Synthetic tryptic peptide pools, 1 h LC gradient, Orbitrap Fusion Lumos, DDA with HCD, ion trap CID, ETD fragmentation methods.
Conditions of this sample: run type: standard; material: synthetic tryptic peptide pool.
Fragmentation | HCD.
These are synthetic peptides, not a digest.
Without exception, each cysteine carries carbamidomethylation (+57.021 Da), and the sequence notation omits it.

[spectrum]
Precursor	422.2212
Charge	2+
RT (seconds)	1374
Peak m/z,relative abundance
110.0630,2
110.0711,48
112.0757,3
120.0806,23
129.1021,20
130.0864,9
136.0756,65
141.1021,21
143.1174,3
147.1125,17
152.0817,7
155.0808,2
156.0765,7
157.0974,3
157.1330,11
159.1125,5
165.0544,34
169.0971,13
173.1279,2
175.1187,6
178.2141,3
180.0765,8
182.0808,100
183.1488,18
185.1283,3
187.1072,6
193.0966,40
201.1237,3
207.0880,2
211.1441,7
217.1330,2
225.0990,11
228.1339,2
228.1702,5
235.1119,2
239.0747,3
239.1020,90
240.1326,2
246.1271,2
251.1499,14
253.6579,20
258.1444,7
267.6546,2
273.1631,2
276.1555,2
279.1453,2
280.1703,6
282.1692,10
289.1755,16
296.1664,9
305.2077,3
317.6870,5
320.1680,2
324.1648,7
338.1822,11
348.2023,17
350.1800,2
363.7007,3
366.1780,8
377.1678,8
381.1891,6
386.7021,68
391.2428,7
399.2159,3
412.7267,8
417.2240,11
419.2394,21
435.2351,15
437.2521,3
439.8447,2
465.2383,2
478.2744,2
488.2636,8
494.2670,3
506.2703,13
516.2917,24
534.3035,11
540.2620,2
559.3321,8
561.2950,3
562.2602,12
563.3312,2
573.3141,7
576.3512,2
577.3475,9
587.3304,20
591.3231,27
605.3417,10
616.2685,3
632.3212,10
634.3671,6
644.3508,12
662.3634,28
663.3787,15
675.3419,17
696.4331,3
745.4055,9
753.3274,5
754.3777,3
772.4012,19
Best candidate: APLHSVGY [0.99]
Modifications: none; Calculated monoisotopic mass: 842.4287 Da; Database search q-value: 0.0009; Termini: one end was not made by the enzyme
Explained peaks: 110.0711 -> immonium H, 129.1021 -> int. VG-CO, 136.0756 -> immonium Y, 141.1021 -> a2+, 157.0974 -> int. VG, 159.1125 -> int. SV-CO, 169.0971 -> b2+, 182.0808 -> y1+, 183.1488 -> int. PL-CO, 187.1072 -> int. SV, 207.0880 -> int. HS-H2O, 211.1441 -> int. PL, 225.0990 -> int. HS, 239.1020 -> y2+, 251.1499 -> int. LH, 320.1680 -> int. LHS-H2O, 324.1648 -> int. HSV, 338.1822 -> int. LHS, 348.2023 -> int. PLH, 381.1891 -> int. HSVG, 386.7021 -> y7++, 391.2428 -> a4+, 419.2394 -> b4+, 435.2351 -> int. PLHS, 437.2521 -> int. LHSV, 478.2744 -> a5+, 488.2636 -> b5-H2O+, 506.2703 -> b5+, 534.3035 -> int. PLHSV, 562.2602 -> y5+, 577.3475 -> a6+, 587.3304 -> b6-H2O+, 591.3231 -> int. PLHSVG, 605.3417 -> b6+, 634.3671 -> a7+, 644.3508 -> b7-H2O+, 662.3634 -> b7+, 675.3419 -> y6+, 754.3777 -> y7-H2O+, 772.4012 -> y7+